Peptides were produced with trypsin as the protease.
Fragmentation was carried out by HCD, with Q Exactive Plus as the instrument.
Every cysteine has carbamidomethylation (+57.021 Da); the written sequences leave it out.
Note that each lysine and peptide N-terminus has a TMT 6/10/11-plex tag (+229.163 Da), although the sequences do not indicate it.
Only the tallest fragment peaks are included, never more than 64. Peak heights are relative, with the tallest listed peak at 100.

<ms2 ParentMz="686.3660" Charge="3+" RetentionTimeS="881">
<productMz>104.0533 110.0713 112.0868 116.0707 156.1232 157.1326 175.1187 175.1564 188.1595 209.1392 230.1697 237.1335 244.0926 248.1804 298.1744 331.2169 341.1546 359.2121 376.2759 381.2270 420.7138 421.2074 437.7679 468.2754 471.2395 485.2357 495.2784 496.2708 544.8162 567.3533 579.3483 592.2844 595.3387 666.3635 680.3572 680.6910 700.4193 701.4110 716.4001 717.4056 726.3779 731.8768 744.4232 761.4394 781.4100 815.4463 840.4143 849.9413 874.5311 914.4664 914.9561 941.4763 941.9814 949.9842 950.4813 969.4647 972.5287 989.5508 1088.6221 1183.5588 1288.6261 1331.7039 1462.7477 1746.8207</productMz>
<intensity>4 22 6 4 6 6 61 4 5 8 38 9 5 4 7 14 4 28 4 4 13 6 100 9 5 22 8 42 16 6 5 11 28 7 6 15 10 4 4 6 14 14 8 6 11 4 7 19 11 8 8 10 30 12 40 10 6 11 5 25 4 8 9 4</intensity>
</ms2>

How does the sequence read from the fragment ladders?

The neutral mass calculated from the precursor m/z 686.3660 and charge 3+ is 2056.076 Da.

The y-ion series, read from the C-terminus, with a start of 19.018 (water plus a proton):
y1 175.1187: +156.1009 = R
y? 761.4394: +586.3207 = a gap, left open
y? 874.5311: +113.0917 = L/I
y? 989.5508: +115.0197 = D
y? 1088.6221: +99.0713 = V
y? 1331.7039: +243.0818 = a gap, perhaps D + Q, or E + N, or G + W
y? 1462.7477: +131.0438 = M
End of the y ladder to MH+: 594.34 = a gap, left open

With a proton (1.007) as the starting point, the b ladder from the N-terminus reads:
b1 359.2121: +358.2048 = E with the terminal +229.16
b2 496.2708: +137.0587 = H
b3 595.3387: +99.0679 = V
b4 726.3779: +131.0392 = M
b5 840.4143: +114.0364 = N
b6 969.4647: +129.0504 = E
b8 1183.5588: +214.0941 = a gap, perhaps D + V

These steps get as far as EHVMNEVDL[586.3207 Da]R, leaving the gaps open. Each L may be isoleucine.

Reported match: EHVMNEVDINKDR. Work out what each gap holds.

NK[+229.1629]D weighs 586.328, for the gap of 586.3207.
Whole peptide: calculated 2056.078 Da, measured 2056.076.

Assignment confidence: 99%
Explained peaks:
175.1187,y1+
761.4394,y4+
381.2270,y4++
874.5311,y5+
437.7679,y5++
989.5508,y6+
495.2784,y6++
1088.6221,y7+
544.8162,y7++
1331.7039,y9+
666.3635,y9++
1462.7477,y10+
731.8768,y10++
781.4100,y11++
849.9413,y12++
359.2121,b1+
496.2708,b2+
595.3387,b3+
298.1744,b3++
726.3779,b4+
840.4143,b5+
420.7138,b5++
969.4647,b6+
485.2357,b6++
1183.5588,b8+
592.2844,b8++
941.9814,b12++
744.4232,y4-NH3+
972.5287,y6-NH3+
331.2169,a1+
468.2754,a2+
680.3572,precursor-H2O+++
680.6910,precursor-NH3+++
209.1392,int HV-CO
237.1335,int HV
244.0926,int NE
700.4193,int DINK
104.0533,imm M
110.0713,imm H
112.0868,imm R-NH3
230.1697,intact tag